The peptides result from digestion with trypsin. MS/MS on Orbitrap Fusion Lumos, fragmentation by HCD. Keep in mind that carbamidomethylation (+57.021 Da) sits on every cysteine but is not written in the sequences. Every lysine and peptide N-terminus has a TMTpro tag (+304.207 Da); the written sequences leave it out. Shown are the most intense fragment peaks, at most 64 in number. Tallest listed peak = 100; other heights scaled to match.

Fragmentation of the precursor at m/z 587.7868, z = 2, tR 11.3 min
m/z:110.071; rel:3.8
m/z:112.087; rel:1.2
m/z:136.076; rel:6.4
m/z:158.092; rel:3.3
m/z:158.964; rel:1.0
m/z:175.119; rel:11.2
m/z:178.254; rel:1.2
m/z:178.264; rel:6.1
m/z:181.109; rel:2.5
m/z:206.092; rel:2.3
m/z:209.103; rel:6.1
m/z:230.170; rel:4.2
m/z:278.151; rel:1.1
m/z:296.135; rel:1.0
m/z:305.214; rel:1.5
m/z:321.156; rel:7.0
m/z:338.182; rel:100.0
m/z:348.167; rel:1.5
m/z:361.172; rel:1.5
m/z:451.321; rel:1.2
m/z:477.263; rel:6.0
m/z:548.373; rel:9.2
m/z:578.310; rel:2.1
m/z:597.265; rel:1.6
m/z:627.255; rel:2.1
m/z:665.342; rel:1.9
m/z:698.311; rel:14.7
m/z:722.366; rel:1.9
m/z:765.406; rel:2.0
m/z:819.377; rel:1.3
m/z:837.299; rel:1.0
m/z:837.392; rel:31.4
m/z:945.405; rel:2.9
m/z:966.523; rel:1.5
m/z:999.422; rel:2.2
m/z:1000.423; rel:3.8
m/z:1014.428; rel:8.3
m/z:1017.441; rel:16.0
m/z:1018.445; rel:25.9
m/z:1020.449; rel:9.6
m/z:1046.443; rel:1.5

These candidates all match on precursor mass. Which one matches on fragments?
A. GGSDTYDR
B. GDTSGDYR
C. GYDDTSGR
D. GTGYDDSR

GDTSGDYR, listed as B. The matched b and y ions number 2 for A, 9 for B, 1 for C and 1 for D.

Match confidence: confident, 99%
Labelled peaks: 175.119 = y1, 338.182 = y2, 597.265 = y5, 698.311 = y6, 477.263 = b2, 578.310 = b3, 665.342 = b4, 722.366 = b5, 837.392 = b6, 158.092 = y1-NH3, 321.156 = y2-NH3, 819.377 = b6-H2O, 112.087 = Imm-R-NH3, 136.076 = Imm-Y, 305.214 = tag ion